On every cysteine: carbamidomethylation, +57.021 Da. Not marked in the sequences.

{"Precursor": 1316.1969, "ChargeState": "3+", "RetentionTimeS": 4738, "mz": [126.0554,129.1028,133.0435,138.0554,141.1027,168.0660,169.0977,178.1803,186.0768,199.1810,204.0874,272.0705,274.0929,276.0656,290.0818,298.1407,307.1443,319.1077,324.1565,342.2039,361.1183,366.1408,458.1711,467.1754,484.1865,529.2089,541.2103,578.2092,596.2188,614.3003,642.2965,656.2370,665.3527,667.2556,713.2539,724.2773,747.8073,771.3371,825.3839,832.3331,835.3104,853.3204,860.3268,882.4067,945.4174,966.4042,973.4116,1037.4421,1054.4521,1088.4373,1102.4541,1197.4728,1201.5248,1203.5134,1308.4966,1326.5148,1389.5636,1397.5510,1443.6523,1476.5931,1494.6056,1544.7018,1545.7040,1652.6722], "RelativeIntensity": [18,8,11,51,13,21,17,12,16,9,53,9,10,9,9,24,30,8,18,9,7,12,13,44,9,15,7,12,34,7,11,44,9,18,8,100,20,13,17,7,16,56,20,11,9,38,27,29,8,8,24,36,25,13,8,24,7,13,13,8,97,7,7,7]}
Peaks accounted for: y1-18 at 129.1028 | Imm-C(cam) at 133.0435 | internal PA-28 at 141.1027 | internal PA at 169.0977 | a2 at 199.1810 | internal EC-18 at 272.0705 | internal CD at 276.0656 | internal EC at 290.0818 | internal PAE at 298.1407 | y2 at 307.1443 | internal CGT at 319.1077 | internal PPE at 324.1565 | b3 at 342.2039 | internal AEC at 361.1183 | internal PAEC at 458.1711 | y3 at 467.1754 | internal PPEC at 484.1865 | internal PAECA at 529.2089 | internal PPECG at 541.2103 | y4-18 at 578.2092 | y4 at 596.2188 | internal PAECAL at 642.2965 | internal PPECGN(+0.98) at 656.2370 | b6 at 665.3527 | y5 at 667.2556 | y6 at 724.2773 | y13^2 at 747.8073 | b7 at 825.3839 | y7-18 at 835.3104 | y7 at 853.3204 | b8 at 882.4067 | y8 at 966.4042 | y9 at 1037.4421 | b10 at 1054.4521 | y10 at 1197.4728 | b11 at 1201.5248 | y11-18 at 1308.4966 | y11 at 1326.5148 | y12 at 1397.5510 | b13 at 1443.6523 | y13-18 at 1476.5931 | y13 at 1494.6056 | b14 at 1544.7018 | b14 13C at 1545.7040 | y15 at 1652.6722
Best match: LLDPPECGN(+0.98)GFIETGEECDCGTPAECALEGAECCK (0.95)
Modifications: deamidation on N9; Elemental formula: C158H244N42O64S6; Theoretical neutral mass: 3945.5454 Da; Mass error: +5.9 ppm; Explained intensity: 74%; Cleavages seen: 21 of 34; Protein match: Disintegrin and metalloproteinase domain-containing protein 22 (Adam22, Q9R1V6); Precursor neutral mass: 3945.569 Da

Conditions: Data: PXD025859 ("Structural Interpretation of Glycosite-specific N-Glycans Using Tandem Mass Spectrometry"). Proteolysis: trypsin. The peptide ions were fragmented by HCD; the mass spectrometer was Orbitrap Fusion Lumos.